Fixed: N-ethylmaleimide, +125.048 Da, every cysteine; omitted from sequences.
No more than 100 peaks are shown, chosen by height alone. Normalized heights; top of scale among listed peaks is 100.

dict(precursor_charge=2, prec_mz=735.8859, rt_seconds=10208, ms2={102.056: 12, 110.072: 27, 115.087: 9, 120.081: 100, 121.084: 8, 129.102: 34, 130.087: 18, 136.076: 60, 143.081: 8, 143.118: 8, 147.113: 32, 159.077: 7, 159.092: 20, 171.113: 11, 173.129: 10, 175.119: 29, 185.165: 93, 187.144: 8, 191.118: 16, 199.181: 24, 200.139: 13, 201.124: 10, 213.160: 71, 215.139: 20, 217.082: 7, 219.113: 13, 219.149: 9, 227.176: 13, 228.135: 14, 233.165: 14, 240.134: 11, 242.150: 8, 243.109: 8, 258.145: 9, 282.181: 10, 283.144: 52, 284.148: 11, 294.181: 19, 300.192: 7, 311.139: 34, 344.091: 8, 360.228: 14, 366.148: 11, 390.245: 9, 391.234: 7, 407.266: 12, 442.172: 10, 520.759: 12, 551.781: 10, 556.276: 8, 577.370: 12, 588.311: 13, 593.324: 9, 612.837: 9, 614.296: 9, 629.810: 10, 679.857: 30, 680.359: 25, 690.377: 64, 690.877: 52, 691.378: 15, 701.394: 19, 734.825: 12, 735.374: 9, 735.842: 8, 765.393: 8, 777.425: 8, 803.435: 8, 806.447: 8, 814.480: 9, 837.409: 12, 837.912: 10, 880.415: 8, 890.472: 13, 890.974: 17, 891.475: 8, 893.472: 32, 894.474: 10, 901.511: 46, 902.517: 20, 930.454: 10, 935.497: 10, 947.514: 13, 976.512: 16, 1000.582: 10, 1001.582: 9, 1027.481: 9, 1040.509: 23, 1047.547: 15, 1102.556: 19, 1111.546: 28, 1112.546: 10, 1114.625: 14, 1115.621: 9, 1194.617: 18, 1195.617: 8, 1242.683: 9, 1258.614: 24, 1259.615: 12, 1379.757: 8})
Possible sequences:
1. IVFAM[+15.9949]SNDGLLFK - 99%
Modifications: oxidation on M5 | Chemical formula: C68H107N15O19S | Calculated monoisotopic mass: 1469.7588 Da | Intensity explained: 37% | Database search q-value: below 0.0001 | Measured neutral mass: 1469.757 Da | Order not shown by the fragments: I1-V2, N7-D8, G9-L10
Peak assignments:
- 147.11: y1
- 294.18: y2
- 407.27: y3
- 577.37: y5
- 806.45: y7
- 893.47: y8
- 1040.51: y9
- 520.76: y9^2
- 1111.55: y10
- 556.28: y10^2
- 1258.61: y11
- 629.81: y11^2
- 213.16: b2
- 360.23: b3
- 129.10: y1-H2O
- 130.09: y1-NH3
- 976.51: y9-CH4SO
- 1047.55: y10-CH4SO
- 1194.62: y11-CH4SO
- 185.17: a2
- 366.15: int(FAM[+15.9949])
- 120.08: immonium F
- 121.08: immonium F isotope
- 894.47: y8 isotope
- 1112.55: y10 isotope
- 1195.62: y11-CH4SO isotope
- 1259.62: y11 isotope
Another precursor seems to contribute: ILQNVSILLNADR (2+, m/z 734.93): y1 175.12, b2 227.18, y5 588.31, y6 701.39, y7 814.48, y8 901.51, y9 1000.58, y10 1114.63, y11 1242.68

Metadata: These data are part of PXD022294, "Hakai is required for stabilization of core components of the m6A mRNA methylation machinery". Source organism: Drosophila melanogaster. Sample details: strain: S2R+; material: cells; genotype: control knockdown (lacZ dsRNA). Digestion protease: trypsin. Instrument and fragmentation method: Q Exactive Plus, HCD.